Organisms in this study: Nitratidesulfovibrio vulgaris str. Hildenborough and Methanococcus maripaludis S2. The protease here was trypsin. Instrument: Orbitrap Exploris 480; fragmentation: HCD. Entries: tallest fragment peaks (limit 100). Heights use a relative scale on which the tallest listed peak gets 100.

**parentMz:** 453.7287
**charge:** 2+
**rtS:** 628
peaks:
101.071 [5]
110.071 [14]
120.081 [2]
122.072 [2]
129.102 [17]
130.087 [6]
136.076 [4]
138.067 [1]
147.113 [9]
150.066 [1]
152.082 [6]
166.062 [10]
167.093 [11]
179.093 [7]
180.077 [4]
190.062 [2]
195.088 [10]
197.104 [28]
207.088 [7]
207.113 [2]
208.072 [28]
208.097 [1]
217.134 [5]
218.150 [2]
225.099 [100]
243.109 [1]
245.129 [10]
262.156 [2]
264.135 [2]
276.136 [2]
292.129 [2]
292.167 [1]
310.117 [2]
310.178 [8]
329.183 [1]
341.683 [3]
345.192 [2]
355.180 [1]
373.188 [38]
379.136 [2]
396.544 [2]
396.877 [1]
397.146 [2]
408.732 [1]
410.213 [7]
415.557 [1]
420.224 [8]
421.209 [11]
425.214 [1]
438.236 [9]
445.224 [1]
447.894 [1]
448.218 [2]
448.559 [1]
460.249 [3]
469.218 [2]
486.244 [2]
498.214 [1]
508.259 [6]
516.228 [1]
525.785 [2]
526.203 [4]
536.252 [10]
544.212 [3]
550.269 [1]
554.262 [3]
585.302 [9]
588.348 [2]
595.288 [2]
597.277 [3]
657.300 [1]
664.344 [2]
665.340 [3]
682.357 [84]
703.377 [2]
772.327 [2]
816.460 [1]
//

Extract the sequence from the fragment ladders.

Precursor m/z 453.7287, charge 2+, neutral mass 905.443 Da.

In the y series, reading runs from the C-terminus and begins at water plus a proton (19.018):
y1 147.113: +128.095 = K
y2 310.178: +163.065 = Y
y3 438.236: +128.058 = Q
y4 585.302: +147.066 = F
y5 682.357: +97.055 = P
MH+ exceeds the last y ion by 224.09, corresponding to a gap consistent with H + S

b ions in order from the N-terminus, measured from a proton (1.007):
b2 225.099: +224.092 = a gap consistent with H + S
b4 469.218: +244.119 = a gap consistent with F + P, or L/I + M
b5 597.277: +128.059 = Q
What is left from the last b ion to MH+ less water: 291.16 = a gap consistent with K + Y

Partial sequence: {224.092}PFQYK.

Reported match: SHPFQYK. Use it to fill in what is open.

224.092 = SH (calculated 224.091)
The whole peptide comes to 905.440 Da, against 905.443 measured.

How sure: 0.99
Peak annotations: 101.071 (immonium Q), 110.071 (immonium H), 120.081 (immonium F), 129.102 (y1-H2O), 130.087 (y1-NH3), 136.076 (immonium Y), 147.113 (y1), 197.104 (a2), 207.088 (b2-H2O), 217.134 (int. PF-CO), 225.099 (b2), 245.129 (int. PF), 264.135 (int. QY-CO), 276.136 (int. FQ), 292.129 (int. QY), 292.167 (y2-H2O), 310.178 (y2), 341.683 (y5^2), 373.188 (int. PFQ), 410.213 (y6^2), 420.224 (y3-H2O), 421.209 (y3-NH3), 438.236 (y3), 469.218 (b4), 536.252 (int. PFQY), 585.302 (y4), 597.277 (b5), 665.340 (y5-NH3), 682.357 (y5)
Likely co-fragmented peptide: DGHSFLDKNQAK [z=3] - 218.150 (y2), 310.117 (b3), 397.146 (b4), 460.249 (y4), 544.212 (b5), 588.348 (y5), 657.300 (b6), 703.377 (y6), 772.327 (b7), 816.460 (y7)